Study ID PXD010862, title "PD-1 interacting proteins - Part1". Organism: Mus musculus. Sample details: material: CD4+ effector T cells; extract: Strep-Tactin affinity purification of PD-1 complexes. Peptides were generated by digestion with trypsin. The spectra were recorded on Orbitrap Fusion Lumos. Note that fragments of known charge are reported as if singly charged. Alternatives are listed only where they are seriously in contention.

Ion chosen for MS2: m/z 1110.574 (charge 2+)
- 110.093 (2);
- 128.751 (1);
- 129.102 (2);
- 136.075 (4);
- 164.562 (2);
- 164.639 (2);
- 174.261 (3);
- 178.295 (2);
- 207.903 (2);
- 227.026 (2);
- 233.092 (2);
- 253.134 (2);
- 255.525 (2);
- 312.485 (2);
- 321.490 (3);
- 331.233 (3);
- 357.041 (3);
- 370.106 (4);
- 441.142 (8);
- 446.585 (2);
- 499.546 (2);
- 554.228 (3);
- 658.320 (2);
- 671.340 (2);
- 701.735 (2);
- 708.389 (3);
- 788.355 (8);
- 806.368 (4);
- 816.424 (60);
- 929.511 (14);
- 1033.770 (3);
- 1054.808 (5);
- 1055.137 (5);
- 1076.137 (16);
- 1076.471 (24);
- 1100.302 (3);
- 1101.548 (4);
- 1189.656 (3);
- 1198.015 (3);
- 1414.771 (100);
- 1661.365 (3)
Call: LGYAGNTEPQFIIPS(+27.99)C(+57.02)IAIK, outside chance
Labelled peaks: y3 331.233, y7 816.424, y8 929.511, y10 1189.656, y12 1414.771, b8 806.368, y1-H2O 129.102, b8-H2O 788.355, imm(Y) 136.075